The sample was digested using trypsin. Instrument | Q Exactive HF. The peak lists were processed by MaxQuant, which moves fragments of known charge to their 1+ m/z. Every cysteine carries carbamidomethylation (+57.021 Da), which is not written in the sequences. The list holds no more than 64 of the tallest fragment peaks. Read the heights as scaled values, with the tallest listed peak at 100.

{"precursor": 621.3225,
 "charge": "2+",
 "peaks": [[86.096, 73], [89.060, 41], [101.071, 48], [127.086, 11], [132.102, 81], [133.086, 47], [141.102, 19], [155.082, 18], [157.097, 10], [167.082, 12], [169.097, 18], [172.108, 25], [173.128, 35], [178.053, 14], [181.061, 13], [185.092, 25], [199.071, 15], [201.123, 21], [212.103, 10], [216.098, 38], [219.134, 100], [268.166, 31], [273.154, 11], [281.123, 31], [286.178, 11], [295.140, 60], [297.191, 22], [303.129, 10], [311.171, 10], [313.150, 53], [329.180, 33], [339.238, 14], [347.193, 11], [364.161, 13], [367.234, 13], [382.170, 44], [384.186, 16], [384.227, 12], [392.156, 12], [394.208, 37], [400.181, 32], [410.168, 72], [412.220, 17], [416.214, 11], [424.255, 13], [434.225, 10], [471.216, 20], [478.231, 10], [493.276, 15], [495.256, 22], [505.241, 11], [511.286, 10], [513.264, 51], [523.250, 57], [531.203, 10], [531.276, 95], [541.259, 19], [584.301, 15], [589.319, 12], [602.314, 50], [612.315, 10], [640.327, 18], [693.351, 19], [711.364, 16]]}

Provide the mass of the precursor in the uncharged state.
1240.630 Da; that is (m/z − 1.00728) times 2.

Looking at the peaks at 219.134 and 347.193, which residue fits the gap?
That is a gap of 128.059, so it matches glutamine (Q) (residue mass 128.059).

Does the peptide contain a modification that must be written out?
No modifications to list.

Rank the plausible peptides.
ESGPGLVAPSQSL [0.99]

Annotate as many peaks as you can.
m/z 132.102: y1
m/z 219.134: y2
m/z 347.193: y3
m/z 434.225: y4
m/z 531.276: y5
m/z 602.314: y6
m/z 541.259: b6
m/z 640.327: b7
m/z 711.364: b8
m/z 201.123: y2-H2O
m/z 329.180: y3-H2O
m/z 416.214: y4-H2O
m/z 513.264: y5-H2O
m/z 584.301: y6-H2O
m/z 199.071: b2-H2O
m/z 410.168: b5-H2O
m/z 523.250: b6-H2O
m/z 693.351: b8-H2O
m/z 612.315: p-H2O++
m/z 127.086: internal-GP-CO
m/z 141.102: internal-AP-CO
m/z 155.082: internal-GP
m/z 157.097: internal-PS-CO
m/z 167.082: internal-PS-H2O
m/z 169.097: internal-AP
m/z 185.092: internal-PS
m/z 212.103: internal-GPG
m/z 216.098: internal-SQ
m/z 268.166: internal-PGL
m/z 295.140: internal-PSQ-H2O
m/z 303.129: internal-SQS
m/z 313.150: internal-PSQ
m/z 367.234: internal-PGLV
m/z 384.186: internal-APSQ
m/z 400.181: internal-PSQS
m/z 86.096: immonium L/I
m/z 101.071: immonium Q